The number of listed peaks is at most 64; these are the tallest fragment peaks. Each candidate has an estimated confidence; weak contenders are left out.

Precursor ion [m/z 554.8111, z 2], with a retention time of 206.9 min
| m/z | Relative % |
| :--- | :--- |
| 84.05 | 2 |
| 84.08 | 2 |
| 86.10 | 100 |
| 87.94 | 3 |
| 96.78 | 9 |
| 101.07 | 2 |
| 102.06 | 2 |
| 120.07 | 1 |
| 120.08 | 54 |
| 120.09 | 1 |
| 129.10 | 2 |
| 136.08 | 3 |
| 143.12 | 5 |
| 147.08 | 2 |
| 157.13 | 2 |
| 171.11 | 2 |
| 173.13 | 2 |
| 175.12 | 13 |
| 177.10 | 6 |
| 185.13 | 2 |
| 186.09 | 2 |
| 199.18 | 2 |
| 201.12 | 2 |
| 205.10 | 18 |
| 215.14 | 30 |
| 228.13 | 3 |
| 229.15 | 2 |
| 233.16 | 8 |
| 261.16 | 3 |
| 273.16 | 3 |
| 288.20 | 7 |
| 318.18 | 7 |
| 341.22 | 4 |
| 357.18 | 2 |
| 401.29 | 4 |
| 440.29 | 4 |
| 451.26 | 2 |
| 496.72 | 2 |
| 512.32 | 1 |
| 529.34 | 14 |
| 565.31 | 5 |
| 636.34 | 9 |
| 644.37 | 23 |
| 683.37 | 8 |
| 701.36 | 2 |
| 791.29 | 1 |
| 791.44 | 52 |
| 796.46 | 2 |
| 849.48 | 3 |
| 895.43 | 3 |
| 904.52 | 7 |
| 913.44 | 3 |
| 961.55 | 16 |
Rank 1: FGIFDQLIR
Probability: 99%
Modifications: none
Calculated mass: 1107.6077 Da
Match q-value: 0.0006
Specificity: one end was not made by the enzyme
Residues whose order the peaks leave open: none
Peak annotations:
imm Q-NH3 84.05
imm L/I 86.10
imm Q 101.07
imm F 120.08
GI-CO internal 143.12
GI internal 171.11
y_1 175.12
a_2 177.10
b_2 205.10
IF-CO internal 233.16
IF internal 261.16
y_2 288.20
b_3 318.18
DQL internal 357.18
y_3 401.29
y_4-NH3 512.32
y_4 529.34
y_5 644.37
y_6 791.44
y_7 904.52
y_8 961.55

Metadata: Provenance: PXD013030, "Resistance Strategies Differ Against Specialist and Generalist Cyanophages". The study examines how naturally resistant marine Synechococcus cyanobacteria resist infection by specialist and generalist cyanophages, and whether resistance acts outside the cell (blocking entry) or inside it (arrest during infection). Proteomics was run on cyanobacterial cultures infected with cyanophages, plus an uninfected culture. Experimental condition: organism: Synechococcus; treatment: cyanophage infection. Digested with trypsin. The spectra come from Q Exactive, and fragmentation was by HCD.